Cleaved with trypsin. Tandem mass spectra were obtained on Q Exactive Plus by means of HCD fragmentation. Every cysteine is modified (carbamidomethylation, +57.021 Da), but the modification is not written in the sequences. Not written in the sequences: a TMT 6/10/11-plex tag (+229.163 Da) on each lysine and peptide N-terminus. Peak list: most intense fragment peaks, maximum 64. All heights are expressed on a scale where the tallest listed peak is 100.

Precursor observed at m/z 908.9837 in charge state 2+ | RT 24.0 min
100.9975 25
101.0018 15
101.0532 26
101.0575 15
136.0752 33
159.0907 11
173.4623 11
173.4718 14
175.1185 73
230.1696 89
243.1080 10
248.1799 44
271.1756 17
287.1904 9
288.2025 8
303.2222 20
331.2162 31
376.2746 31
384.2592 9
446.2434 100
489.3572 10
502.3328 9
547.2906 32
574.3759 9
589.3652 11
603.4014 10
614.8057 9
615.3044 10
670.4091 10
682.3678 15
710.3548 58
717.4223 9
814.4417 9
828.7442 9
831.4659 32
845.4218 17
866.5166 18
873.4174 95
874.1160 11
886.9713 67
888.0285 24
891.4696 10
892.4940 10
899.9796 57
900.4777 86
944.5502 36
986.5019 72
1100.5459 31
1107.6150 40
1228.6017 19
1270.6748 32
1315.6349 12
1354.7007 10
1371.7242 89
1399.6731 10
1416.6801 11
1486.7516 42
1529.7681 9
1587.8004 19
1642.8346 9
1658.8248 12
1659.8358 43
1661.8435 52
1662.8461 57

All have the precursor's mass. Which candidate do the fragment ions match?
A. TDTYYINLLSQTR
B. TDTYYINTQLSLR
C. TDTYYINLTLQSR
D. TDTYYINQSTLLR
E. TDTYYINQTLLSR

D - TDTYYINQSTLLR. For the b and y ions, the match counts are 16 for A, 18 for B, 16 for C, 23 for D and 18 for E.

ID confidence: 0.99
Explained peaks:
b2: 446.2434
b5: 873.4174
y11: 1371.7242
whole tag: 230.1696
parent-NH3++: 900.4777
y1: 175.1185
b6: 986.5019
b4: 710.3548
parent-H2O++: 899.9796
y12: 1486.7516
y9: 1107.6150
y8: 944.5502
Imm-Y: 136.0752
y7: 831.4659
b3: 547.2906
y10: 1270.6748
b1: 331.2162
b7: 1100.5459
a1: 303.2222
b8: 1228.6017
a5: 845.4218
y2-NH3: 271.1756
b9: 1315.6349
b10: 1416.6801
y5: 589.3652
internal NQ: 243.1080
y11-NH3: 1354.7007
y7-NH3: 814.4417
b11: 1529.7681
b12: 1642.8346
y4: 502.3328
y6: 717.4223
y3-NH3: 384.2592
y2: 288.2025